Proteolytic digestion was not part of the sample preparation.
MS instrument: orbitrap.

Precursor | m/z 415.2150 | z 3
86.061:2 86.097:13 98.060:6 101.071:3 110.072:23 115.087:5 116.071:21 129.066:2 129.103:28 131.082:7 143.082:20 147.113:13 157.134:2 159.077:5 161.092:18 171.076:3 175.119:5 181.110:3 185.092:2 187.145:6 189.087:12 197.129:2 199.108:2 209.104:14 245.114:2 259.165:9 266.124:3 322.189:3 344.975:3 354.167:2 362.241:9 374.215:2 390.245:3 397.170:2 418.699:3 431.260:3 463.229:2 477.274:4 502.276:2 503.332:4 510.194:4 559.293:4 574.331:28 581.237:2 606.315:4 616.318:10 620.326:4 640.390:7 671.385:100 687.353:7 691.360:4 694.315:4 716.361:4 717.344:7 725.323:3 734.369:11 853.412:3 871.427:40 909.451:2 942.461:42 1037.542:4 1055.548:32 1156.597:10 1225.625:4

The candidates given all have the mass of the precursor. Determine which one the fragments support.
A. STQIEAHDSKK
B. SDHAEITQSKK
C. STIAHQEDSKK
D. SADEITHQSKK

Choice C (STIAHQEDSKK). The counts of b and y ions that match are 6 for A, 3 for B, 9 for C and 4 for D.

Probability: 99%
Annotated peaks: 147.113 = y1, 362.241 = y3, 606.315 = y5, 734.369 = y6, 871.427 = y7, 942.461 = y8, 1055.548 = y9, 1156.597 = y10, 189.087 = b2, 129.103 = y1-H2O, 716.361 = y6-H2O, 717.344 = y6-NH3, 853.412 = y7-H2O, 463.229 = y8-NH3++, 1037.542 = y9-H2O, 171.076 = b2-H2O, 161.092 = a2, 181.110 = internal-AH-CO, 209.104 = internal-AH, 266.124 = internal-HQ, 322.189 = internal-IAH, 510.194 = internal-HQED, 86.097 = imm L/I, 101.071 = imm Q, 110.072 = imm H